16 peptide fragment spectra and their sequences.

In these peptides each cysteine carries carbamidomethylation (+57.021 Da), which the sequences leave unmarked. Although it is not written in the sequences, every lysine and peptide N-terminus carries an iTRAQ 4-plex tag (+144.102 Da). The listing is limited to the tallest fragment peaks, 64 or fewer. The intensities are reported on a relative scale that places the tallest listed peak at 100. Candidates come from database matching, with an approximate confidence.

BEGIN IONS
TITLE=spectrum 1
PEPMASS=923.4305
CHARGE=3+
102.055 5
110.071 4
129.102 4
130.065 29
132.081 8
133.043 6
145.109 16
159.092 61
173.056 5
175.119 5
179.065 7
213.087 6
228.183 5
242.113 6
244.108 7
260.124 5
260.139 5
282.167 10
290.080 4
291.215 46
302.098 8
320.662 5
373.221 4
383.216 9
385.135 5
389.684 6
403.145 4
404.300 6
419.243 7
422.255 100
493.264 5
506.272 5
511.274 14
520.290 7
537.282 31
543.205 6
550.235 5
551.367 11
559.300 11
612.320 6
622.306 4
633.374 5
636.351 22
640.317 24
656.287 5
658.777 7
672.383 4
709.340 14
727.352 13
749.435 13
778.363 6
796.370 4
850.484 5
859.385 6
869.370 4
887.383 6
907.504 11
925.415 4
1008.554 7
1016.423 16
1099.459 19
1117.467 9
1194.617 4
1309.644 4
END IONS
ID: HTQESCETWGVN[Deamidated]GETGTLVDMK (90%)
Error: +0.9 ppm | Order taken from the database: W9-V11, G13-E14
Identified fragments: y1 at 291.22; y2 at 422.26; y3 at 537.28; y4 at 636.35; y5 at 749.44; y6 at 850.48; y7 at 907.50; y8 at 1008.55; y10 at 1194.62; y11 at 1309.64; b1 at 282.17; b2 at 383.22; b3 at 511.27; b4 at 640.32; b4++ at 320.66; b5 at 727.35; b6 at 887.38; b7 at 1016.42; b8 at 1117.47; y3-H2O++ at 260.14; b3-H2O at 493.26; b4-H2O at 622.31; b5-H2O at 709.34; b6-H2O at 869.37; b8-H2O at 1099.46; b8-H2O++ at 550.24; a4 at 612.32; a6 at 859.39; int(N[Deamidated]G) at 173.06; int(TGT-H2O) at 242.11; int(WG) at 244.11; int(TGT) at 260.12; int(CE) at 290.08; int(N[Deamidated]GE) at 302.10; int(N[Deamidated]GET) at 403.15; Imm-E at 102.06; Imm-H at 110.07; Imm-C(cam) at 133.04; Imm-W at 159.09; cleaved tag at 145.11

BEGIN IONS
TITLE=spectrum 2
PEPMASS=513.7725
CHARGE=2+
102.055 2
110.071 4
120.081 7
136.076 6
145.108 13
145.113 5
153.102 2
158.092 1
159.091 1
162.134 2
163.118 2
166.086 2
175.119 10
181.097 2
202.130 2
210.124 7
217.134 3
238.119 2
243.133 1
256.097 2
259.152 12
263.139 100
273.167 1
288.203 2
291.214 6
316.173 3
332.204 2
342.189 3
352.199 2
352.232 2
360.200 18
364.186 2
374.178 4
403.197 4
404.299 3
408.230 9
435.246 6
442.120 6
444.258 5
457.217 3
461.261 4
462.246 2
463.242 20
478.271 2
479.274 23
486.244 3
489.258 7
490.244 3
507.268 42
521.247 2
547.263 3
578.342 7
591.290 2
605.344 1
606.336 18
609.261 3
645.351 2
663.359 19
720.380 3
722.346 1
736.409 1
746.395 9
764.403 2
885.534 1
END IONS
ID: NTFVGTPF (99%)
Error: +0.1 ppm | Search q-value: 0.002 | Order taken from the database: none
Identified fragments: y1 at 166.09; y2 at 263.14; y3 at 364.19; b1 at 259.15; b2 at 360.20; b3 at 507.27; b4 at 606.34; b5 at 663.36; b6 at 764.40; y4-H2O at 403.20; b2-H2O at 342.19; b3-H2O at 489.26; b3-NH3 at 490.24; b5-H2O at 645.35; b6-H2O at 746.40; a2 at 332.20; a3 at 479.27; a4 at 578.34; a6 at 736.41; Imm-F at 120.08; cleaved tag at 145.11

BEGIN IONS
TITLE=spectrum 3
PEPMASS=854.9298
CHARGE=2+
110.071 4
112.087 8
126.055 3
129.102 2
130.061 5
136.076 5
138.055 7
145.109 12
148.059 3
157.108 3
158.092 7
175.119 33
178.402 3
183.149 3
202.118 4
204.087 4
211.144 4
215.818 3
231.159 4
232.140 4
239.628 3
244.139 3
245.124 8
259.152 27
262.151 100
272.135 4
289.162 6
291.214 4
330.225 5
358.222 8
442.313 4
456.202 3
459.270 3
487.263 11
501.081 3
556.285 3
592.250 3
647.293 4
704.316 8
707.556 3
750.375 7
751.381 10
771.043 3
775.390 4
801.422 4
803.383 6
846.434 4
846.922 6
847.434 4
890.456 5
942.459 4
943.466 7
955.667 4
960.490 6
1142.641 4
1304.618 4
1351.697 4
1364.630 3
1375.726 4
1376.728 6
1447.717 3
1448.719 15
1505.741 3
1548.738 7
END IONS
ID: NVECGVRPLYDSR (99%)
Error: -2.0 ppm | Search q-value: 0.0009 | Order taken from the database: P8-D11
Identified fragments: y1 at 175.12; y2 at 262.15; y6 at 750.38; b1 at 259.15; b2 at 358.22; b3 at 487.26; b4 at 647.29; b5 at 704.32; b6 at 803.38; b11 at 1447.72; y1-H2O at 157.11; y1-NH3 at 158.09; y2-H2O at 244.14; y2-NH3 at 245.12; b7-NH3 at 942.46; a1 at 231.16; a2 at 330.23; a3 at 459.27; a6 at 775.39; int(PL-CO) at 183.15; int(PL) at 211.14; Imm-R-NH3 at 112.09; Imm-Y at 136.08; cleaved tag at 145.11

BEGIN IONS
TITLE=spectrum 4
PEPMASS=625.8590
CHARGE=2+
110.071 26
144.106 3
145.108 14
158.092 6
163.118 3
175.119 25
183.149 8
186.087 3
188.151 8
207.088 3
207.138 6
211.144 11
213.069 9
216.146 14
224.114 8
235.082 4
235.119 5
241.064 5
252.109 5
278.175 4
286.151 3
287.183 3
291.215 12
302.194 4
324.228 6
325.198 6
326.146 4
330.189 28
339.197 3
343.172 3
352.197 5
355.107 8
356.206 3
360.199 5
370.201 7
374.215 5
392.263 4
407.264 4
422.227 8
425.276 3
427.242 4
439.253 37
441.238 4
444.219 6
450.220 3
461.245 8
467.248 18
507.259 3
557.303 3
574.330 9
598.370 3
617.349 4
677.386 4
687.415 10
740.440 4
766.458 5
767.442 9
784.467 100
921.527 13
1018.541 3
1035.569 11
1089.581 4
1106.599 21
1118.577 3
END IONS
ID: ANHPLLTGQR (99%)
Error: +1.7 ppm | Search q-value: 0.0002 | Order taken from the database: G8-Q9
Identified fragments: y1 at 175.12; y3 at 360.20; y4 at 461.25; y5 at 574.33; y6 at 687.42; y7 at 784.47; y8 at 921.53; y9 at 1035.57; b1 at 216.15; b2 at 330.19; b3 at 467.25; b5 at 677.39; b5++ at 339.20; y1-NH3 at 158.09; y2-NH3 at 286.15; y3-NH3 at 343.17; y4-NH3 at 444.22; y5-NH3 at 557.30; y7-H2O at 766.46; y7-NH3 at 767.44; y9-NH3 at 1018.54; b3-NH3 at 450.22; a1 at 188.15; a2 at 302.19; a3 at 439.25; parent-NH3++ at 617.35; int(PL-CO) at 183.15; int(GQ) at 186.09; int(PL) at 211.14; int(NH-CO) at 224.11; int(HP) at 235.12; int(NH) at 252.11; int(PLL) at 324.23; int(PLLT) at 425.28; Imm-H at 110.07; cleaved tag at 145.11

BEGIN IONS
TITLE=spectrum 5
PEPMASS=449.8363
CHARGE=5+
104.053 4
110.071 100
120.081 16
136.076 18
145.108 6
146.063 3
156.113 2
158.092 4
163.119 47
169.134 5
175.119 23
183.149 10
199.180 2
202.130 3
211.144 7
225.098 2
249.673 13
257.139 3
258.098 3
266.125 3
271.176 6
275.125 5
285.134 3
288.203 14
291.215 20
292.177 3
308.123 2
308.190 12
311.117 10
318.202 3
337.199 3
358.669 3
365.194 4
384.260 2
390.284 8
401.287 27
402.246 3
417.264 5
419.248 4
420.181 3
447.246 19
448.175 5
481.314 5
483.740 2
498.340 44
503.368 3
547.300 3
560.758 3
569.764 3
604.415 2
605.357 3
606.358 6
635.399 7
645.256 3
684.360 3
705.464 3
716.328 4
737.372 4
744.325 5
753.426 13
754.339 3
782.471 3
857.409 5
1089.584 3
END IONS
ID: ESVEDGMLQLSEFHPLLR picked at isotope +1 (90%)
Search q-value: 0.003 | Order taken from the database: E1-E12
Identified fragments: y1 at 175.12; y2 at 288.20; y3 at 401.29; y4 at 498.34; y4++ at 249.67; y5 at 635.40; y5++ at 318.20; y6 at 782.47; y1-NH3 at 158.09; y2-NH3 at 271.18; y3-NH3 at 384.26; y4-NH3 at 481.31; int(PL-CO) at 183.15; int(PL) at 211.14; int(FH-CO) at 257.14; int(FH) at 285.13; Imm-M at 104.05; Imm-H at 110.07; Imm-F at 120.08; cleaved tag at 145.11

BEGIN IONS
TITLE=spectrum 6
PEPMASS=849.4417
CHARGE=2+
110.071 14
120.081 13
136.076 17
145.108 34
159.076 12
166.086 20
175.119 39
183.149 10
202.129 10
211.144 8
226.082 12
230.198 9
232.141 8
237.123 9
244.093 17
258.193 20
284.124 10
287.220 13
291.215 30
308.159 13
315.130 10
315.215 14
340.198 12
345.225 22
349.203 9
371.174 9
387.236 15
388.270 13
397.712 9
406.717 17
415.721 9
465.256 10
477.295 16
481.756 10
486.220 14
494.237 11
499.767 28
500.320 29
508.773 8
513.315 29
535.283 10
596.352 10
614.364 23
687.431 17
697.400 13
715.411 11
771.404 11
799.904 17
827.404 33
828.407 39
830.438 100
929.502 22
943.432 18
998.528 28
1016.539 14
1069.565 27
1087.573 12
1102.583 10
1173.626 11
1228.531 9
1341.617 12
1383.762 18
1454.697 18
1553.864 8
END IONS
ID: SLPATTDVSAISSSAF (99%)
Error: +2.8 ppm | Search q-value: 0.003 | Order taken from the database: P3-A4, I11-S14
Identified fragments: y1 at 166.09; y2 at 237.12; b1 at 232.14; b2 at 345.23; b4 at 513.32; b5 at 614.36; b6 at 715.41; b7 at 830.44; b8 at 929.50; b9 at 1016.54; b10 at 1087.57; b5-H2O at 596.35; b6-H2O at 697.40; b9-H2O at 998.53; b10-H2O at 1069.57; int(PATTD) at 486.22; Imm-F at 120.08; cleaved tag at 145.11

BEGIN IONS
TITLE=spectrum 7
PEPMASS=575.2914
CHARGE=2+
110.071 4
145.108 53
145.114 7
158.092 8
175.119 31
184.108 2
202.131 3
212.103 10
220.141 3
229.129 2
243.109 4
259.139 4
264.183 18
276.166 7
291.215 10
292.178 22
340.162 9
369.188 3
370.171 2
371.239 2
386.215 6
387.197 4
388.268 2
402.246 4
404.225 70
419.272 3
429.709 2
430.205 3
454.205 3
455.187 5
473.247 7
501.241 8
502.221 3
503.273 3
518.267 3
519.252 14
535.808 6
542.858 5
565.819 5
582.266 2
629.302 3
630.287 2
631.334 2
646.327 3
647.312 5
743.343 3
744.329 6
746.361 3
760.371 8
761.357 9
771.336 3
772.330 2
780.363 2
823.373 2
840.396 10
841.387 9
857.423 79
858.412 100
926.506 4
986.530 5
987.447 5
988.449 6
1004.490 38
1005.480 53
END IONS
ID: FPNQN[Deamidated]QTR (99%)
Error: -1.2 ppm | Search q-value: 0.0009 | Order taken from the database: none
Identified fragments: y1 at 175.12; y2 at 276.17; y3 at 404.23; y4 at 519.25; y5 at 647.31; y6 at 761.36; y7 at 858.41; y7++ at 429.71; b1 at 292.18; b3 at 503.27; b4 at 631.33; b5 at 746.36; y1-NH3 at 158.09; y2-NH3 at 259.14; y3-H2O at 386.22; y3-NH3 at 387.20; y4-H2O at 501.24; y4-NH3 at 502.22; y5-H2O at 629.30; y5-NH3 at 630.29; y6-H2O at 743.34; y6-NH3 at 744.33; y7-H2O at 840.40; y7-NH3 at 841.39; a1 at 264.18; int(PN-CO) at 184.11; int(PN) at 212.10; int(NQ) at 243.11; int(PNQ) at 340.16; int(PNQN[Deamidated]) at 455.19; cleaved tag at 145.11

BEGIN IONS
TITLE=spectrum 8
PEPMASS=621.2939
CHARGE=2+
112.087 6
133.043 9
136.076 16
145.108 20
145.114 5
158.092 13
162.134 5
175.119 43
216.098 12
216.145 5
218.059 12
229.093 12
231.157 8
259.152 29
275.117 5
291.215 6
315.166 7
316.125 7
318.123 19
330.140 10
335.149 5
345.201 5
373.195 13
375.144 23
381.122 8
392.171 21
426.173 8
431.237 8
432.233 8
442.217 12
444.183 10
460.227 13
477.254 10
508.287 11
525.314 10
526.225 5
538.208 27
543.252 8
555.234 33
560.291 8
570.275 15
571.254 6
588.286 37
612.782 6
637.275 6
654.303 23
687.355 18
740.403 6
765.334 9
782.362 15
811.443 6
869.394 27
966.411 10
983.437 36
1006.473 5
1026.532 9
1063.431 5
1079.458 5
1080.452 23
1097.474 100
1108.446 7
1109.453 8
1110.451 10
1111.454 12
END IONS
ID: NNSQVYGCR (99%)
Error: -0.6 ppm | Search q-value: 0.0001 | Order taken from the database: none
Identified fragments: y1 at 175.12; y2 at 335.15; y3 at 392.17; y4 at 555.23; y5 at 654.30; y6 at 782.36; y7 at 869.39; y8 at 983.44; b1 at 259.15; b2 at 373.20; b3 at 460.23; b4 at 588.29; b5 at 687.36; y1-NH3 at 158.09; y2-NH3 at 318.12; y3-NH3 at 375.14; y4-NH3 at 538.21; y5-NH3 at 637.28; y6-NH3 at 765.33; y8-NH3 at 966.41; b3-H2O at 442.22; b4-H2O at 570.28; b4-NH3 at 571.25; a1 at 231.16; a2 at 345.20; a3 at 432.23; a4 at 560.29; parent-NH3++ at 612.78; int(SQ) at 216.10; int(GC) at 218.06; int(SQV) at 315.17; int(NSQ) at 330.14; int(YGC) at 381.12; Imm-R-NH3 at 112.09; Imm-C(cam) at 133.04; Imm-Y at 136.08; cleaved tag at 145.11

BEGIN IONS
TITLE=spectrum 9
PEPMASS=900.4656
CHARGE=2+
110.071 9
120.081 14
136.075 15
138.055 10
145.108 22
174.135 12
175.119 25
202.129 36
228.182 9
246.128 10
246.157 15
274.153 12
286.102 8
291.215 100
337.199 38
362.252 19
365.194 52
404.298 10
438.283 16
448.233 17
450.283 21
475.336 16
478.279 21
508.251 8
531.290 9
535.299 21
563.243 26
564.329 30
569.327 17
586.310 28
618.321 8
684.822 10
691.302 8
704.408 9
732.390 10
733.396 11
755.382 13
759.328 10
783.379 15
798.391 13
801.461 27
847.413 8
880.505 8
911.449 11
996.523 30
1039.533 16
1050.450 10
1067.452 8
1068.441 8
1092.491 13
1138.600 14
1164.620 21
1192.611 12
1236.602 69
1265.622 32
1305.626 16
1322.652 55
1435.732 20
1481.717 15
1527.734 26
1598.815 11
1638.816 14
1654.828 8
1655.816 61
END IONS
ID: GYLGPEQLPDCLK and a sodium ion in place of a proton (+21.982 Da), position not fixed by the fragments (90%)
Identified fragments: y1 at 291.22; y2 at 404.30; y3 at 564.33; y5 at 798.39; y7 at 1039.53; y9 at 1265.62; y10 at 1322.65; y11 at 1435.73; b1 at 202.13; b2 at 365.19; b3 at 478.28; b4 at 535.30; b10 at 1236.60; y10-NH3 at 1305.63; a1 at 174.14; a2 at 337.20; a3 at 450.28; Imm-Y at 136.08; cleaved tag at 145.11

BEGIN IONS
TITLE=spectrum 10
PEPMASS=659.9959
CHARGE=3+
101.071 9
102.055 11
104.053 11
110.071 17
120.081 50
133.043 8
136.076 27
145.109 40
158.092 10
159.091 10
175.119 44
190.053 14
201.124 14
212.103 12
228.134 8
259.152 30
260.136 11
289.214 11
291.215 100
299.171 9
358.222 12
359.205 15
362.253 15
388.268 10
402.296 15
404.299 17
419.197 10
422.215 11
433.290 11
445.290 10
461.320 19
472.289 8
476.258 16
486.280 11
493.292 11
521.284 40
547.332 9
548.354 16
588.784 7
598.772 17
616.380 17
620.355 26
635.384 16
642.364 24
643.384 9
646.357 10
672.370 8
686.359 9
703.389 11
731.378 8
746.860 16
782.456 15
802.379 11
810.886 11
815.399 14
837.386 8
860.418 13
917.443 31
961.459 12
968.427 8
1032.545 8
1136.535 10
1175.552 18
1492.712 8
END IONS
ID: NVQAEEMVEFSSGLK + a sodium ion in place of a proton (+21.982 Da) (site open) (90%)
Identified fragments: y1 at 291.22; y2 at 404.30; y3 at 461.32; y4 at 548.35; y5 at 635.38; y6 at 782.46; y8 at 1032.55; y12 at 1492.71; y12++ at 746.86; y13++ at 810.89; y14++ at 860.42; b1 at 259.15; b2 at 358.22; b3 at 486.28; b5 at 686.36; b6 at 815.40; y13-NH3++ at 802.38; int(VQA) at 299.17; Imm-Q at 101.07; Imm-E at 102.06; Imm-M at 104.05; Imm-F at 120.08; cleaved tag at 145.11

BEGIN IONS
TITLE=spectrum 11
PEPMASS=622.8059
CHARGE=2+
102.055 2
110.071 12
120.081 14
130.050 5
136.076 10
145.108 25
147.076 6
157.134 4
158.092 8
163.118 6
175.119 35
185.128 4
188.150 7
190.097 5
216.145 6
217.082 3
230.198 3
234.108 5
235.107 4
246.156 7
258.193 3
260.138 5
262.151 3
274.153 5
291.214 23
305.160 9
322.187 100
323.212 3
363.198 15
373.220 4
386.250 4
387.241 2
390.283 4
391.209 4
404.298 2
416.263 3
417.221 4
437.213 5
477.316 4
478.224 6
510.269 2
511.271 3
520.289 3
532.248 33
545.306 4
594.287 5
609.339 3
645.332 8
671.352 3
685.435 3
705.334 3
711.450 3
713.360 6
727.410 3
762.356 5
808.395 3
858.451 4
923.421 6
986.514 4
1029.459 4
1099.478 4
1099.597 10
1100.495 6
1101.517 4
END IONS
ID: ASNDLYN[Deamidated]FR (99%)
Error: +1.4 ppm | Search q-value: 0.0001 | Order taken from the database: S2-N3
Identified fragments: y1 at 175.12; y2 at 322.19; y3 at 437.21; y5 at 713.36; y8 at 1029.46; b1 at 216.15; b3 at 417.22; b4 at 532.25; b5 at 645.33; b6 at 808.40; b7 at 923.42; y1-NH3 at 158.09; y2-NH3 at 305.16; a1 at 188.15; Imm-F at 120.08; Imm-Y at 136.08; cleaved tag at 145.11

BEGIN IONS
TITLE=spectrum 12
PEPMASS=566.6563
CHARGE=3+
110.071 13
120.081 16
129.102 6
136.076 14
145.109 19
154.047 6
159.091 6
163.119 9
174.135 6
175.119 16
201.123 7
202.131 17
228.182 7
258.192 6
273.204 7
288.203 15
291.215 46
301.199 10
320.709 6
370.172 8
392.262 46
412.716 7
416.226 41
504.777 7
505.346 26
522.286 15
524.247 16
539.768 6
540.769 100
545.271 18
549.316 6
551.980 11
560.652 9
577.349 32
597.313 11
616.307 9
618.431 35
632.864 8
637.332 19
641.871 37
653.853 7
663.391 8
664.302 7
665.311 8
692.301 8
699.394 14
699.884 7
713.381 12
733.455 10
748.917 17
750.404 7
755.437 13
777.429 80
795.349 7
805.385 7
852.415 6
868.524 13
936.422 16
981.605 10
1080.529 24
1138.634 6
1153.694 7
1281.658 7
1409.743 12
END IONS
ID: GVDEATIIDILTK with a sodium ion in place of a proton (+21.982 Da) (unlocalised) (90%)
Identified fragments: y1 at 291.22; y2 at 392.26; y3 at 505.35; y4 at 618.43; y5 at 755.44; y6 at 868.52; y7 at 981.61; y9 at 1153.69; y9++ at 577.35; y10++ at 641.87; y12++ at 748.92; b1 at 202.13; b2 at 301.20; b3 at 416.23; b4 at 545.27; b5 at 616.31; b9 at 1080.53; y10-H2O++ at 632.86; a1 at 174.14; a2 at 273.20; parent-H2O+++ at 560.65; cleaved tag at 145.11

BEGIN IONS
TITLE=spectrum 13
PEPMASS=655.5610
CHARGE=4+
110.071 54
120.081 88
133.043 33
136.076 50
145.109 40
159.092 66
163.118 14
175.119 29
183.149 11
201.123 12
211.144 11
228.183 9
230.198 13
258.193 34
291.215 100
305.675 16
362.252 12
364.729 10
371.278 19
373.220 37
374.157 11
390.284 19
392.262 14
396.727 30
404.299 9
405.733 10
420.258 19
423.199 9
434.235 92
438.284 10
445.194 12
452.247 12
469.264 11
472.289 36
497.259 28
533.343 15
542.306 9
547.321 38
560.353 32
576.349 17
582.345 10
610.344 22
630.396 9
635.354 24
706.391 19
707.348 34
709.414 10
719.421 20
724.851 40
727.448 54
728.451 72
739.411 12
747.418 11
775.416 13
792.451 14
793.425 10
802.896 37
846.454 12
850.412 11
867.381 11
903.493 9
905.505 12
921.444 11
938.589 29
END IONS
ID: LDVYASAFQGHDVGFCCLGTTR picked at isotope +1 (99%)
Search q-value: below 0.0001 | Order taken from the database: A7-D12, V13-G14, G19-T21
Identified fragments: y1 at 175.12; y4 at 434.24; y5 at 547.32; y6 at 707.35; y7 at 867.38; b1 at 258.19; b2 at 373.22; b3 at 472.29; b4 at 635.35; b5 at 706.39; b6 at 793.43; b12++ at 724.85; b14++ at 802.90; b6-H2O at 775.42; b7-H2O at 846.45; a1 at 230.20; Imm-H at 110.07; Imm-F at 120.08; Imm-C(cam) at 133.04; Imm-Y at 136.08; cleaved tag at 145.11

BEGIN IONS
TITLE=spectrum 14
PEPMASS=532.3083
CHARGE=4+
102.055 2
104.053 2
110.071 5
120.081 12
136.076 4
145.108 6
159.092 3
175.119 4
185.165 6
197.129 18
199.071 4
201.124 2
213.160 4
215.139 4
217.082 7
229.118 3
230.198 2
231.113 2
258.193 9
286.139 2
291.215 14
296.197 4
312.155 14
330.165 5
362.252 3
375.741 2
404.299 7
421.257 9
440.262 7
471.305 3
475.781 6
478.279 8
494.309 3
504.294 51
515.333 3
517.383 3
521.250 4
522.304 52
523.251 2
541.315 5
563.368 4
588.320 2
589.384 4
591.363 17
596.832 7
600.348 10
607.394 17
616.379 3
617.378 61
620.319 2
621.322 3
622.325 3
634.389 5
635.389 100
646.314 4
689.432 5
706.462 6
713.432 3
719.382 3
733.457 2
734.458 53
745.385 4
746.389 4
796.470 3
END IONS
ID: KAYVEANQMLGDLIK picked at isotope +1 (99%)
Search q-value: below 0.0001 | Order taken from the database: K1-V4, N7-Q8, M9-L10, G11-D12
Identified fragments: y1 at 291.22; y2 at 404.30; y3 at 517.38; y5 at 689.43; b4++ at 375.74; b5++ at 440.26; b6++ at 475.78; b8++ at 596.83; y8-H2O++ at 522.30; b8-NH3++ at 588.32; Imm-E at 102.06; Imm-M at 104.05; Imm-Y at 136.08; cleaved tag at 145.11

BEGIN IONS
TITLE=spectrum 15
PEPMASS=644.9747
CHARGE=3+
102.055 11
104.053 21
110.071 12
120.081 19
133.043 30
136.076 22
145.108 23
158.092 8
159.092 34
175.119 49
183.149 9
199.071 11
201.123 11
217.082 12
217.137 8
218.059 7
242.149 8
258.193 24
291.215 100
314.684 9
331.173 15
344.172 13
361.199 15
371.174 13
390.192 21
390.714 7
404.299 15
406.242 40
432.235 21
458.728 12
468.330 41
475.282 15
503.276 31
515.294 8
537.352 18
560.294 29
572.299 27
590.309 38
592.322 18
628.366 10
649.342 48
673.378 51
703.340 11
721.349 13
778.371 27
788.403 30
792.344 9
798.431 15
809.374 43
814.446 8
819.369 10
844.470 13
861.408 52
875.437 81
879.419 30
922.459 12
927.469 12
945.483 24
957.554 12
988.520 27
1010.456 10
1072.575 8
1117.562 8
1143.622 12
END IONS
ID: GMGLSMGTMICGWDK picked at isotope +1 (99%)
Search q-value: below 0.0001 | Order taken from the database: G1-G3
Identified fragments: y1 at 291.22; y2 at 406.24; y3 at 592.32; y4 at 649.34; y5 at 809.37; y6 at 922.46; b3 at 390.19; b4 at 503.28; b5 at 590.31; b6 at 721.35; b7 at 778.37; b8 at 879.42; b9 at 1010.46; y5-NH3 at 792.34; b5-H2O at 572.30; b6-H2O at 703.34; b8-H2O at 861.41; a4 at 475.28; int(LS) at 201.12; int(CG) at 218.06; Imm-M at 104.05; Imm-C(cam) at 133.04; Imm-W at 159.09; cleaved tag at 145.11

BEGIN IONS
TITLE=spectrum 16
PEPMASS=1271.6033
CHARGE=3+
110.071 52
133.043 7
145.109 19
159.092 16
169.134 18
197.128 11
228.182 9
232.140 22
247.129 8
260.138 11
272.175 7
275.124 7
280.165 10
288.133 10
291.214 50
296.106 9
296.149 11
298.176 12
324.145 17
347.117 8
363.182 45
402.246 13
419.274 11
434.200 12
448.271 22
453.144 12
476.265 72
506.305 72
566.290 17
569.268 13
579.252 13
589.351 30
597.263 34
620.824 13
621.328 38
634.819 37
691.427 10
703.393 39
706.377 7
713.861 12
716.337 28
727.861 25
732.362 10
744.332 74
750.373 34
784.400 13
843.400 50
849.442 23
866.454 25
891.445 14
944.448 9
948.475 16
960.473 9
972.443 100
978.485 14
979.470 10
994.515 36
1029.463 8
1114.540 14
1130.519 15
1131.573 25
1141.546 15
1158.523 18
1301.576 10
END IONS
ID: SMLLNYQHHWIVDNMPVTWCYEVEDSQK picked at isotope +2 (98%)
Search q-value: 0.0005 | Order taken from the database: V12-D13, M15-T18
Identified fragments: y1 at 291.21; y2 at 419.27; y3 at 506.31; y4 at 621.33; y5 at 750.37; y6 at 849.44; y7 at 978.49; y8 at 1141.55; y9 at 1301.58; y10++ at 744.33; b1 at 232.14; b2 at 363.18; b3 at 476.27; b4 at 589.35; b5 at 703.39; b6 at 866.45; b7 at 994.52; b8 at 1131.57; b8++ at 566.29; b9++ at 634.82; b10++ at 727.86; b11++ at 784.40; b13++ at 891.45; b14++ at 948.48; y2-NH3 at 402.25; y5-H2O at 732.36; y7-H2O at 960.47; b8-NH3 at 1114.54; a3 at 448.27; int(PV-CO) at 169.13; int(PV) at 197.13; int(HH-CO) at 247.13; int(TW-CO) at 260.14; int(HH) at 275.12; int(PVT-H2O) at 280.17; int(TW) at 288.13; int(HW-CO) at 296.15; int(PVT) at 298.18; int(HW) at 324.15; int(WC) at 347.12; int(CYE) at 453.14; Imm-H at 110.07; Imm-C(cam) at 133.04; Imm-W at 159.09; cleaved tag at 145.11

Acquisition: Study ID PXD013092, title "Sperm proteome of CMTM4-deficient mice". Organism: Mus musculus. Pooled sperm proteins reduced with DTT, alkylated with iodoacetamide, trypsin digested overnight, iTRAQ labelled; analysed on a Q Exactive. Experimental condition: material: sperm; itraq mix: Cmtm4 knockout and wild type. The digest was prepared with trypsin. Mass spectrometer: Q Exactive.